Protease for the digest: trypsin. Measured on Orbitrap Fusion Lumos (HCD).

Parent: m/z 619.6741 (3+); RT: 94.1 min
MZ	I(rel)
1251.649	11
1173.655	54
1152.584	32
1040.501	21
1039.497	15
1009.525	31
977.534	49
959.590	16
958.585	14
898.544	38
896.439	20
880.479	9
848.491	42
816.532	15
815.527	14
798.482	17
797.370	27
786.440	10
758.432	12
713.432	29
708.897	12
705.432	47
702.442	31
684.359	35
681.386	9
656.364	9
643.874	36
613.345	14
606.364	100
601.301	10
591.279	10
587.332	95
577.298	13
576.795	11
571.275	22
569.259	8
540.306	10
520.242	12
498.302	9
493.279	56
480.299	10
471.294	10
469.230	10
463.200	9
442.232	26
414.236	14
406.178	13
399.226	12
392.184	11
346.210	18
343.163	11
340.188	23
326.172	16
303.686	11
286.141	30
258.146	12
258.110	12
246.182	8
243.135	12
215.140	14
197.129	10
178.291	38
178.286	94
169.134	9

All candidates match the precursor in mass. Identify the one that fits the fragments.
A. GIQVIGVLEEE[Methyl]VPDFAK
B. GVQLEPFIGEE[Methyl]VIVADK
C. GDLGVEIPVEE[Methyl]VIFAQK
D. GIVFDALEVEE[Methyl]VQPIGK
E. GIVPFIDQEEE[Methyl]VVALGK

Answer: C

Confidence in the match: 0.90
Fragment ions: 346.210 (y(3)+), 493.279 (y(4)+), 606.364 (y(5)+), 303.686 (y(5)++), 705.432 (y(6)+), 848.491 (y(7)+), 977.534 (y(8)+), 1173.655 (y(10)+), 587.332 (y(10)++), 643.874 (y(11)++), 786.440 (y(14)++), 286.141 (b(3)+), 343.163 (b(4)+), 442.232 (b(5)+), 571.275 (b(6)+), 684.359 (b(7)+), 880.479 (b(9)+), 1009.525 (b(10)+), 1152.584 (b(11)+), 1251.649 (b(12)+), 258.146 (a(3)+), 414.236 (a(5)+), 656.364 (a(7)+), 169.134 (internal PV-CO), 197.129 (internal PV), 215.140 (internal EI-CO), 243.135 (internal EI), 326.172 (internal PVE), 340.188 (internal EIP), 399.226 (internal LGVE), 469.230 (internal PVEE[Methyl]), 681.386 (internal PVEE[Methyl]VI)